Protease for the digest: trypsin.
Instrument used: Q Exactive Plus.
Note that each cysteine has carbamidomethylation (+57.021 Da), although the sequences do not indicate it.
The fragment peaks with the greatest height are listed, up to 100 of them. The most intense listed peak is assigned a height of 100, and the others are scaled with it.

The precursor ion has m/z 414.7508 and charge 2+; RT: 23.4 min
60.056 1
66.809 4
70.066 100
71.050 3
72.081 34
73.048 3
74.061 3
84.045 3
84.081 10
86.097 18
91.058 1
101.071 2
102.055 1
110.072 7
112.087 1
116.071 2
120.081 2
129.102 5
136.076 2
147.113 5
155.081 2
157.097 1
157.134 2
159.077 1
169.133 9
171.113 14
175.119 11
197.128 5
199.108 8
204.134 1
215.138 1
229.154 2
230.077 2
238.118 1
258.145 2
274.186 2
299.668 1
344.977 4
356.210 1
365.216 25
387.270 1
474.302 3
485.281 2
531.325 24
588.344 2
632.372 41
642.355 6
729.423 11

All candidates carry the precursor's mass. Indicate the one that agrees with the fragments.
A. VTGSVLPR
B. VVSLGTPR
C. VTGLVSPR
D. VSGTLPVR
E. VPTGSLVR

Answer: E, VPTGSLVR.

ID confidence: very high
What each peak is: 70.07 P immonium, 632.37 y6, 72.08 V immonium, 365.22 y7^2+, 531.33 y5, 86.10 L/I immonium, 171.11 internal PT-CO, 175.12 y1, 729.42 y7, 169.13 a2, 199.11 internal PT, 197.13 b2, 474.30 y4, 74.06 T immonium, 274.19 y2, 258.15 internal GSL, 387.27 y3, 112.09 R-NH3 immonium, 159.08 internal TG, 356.21 y7-H2O^2+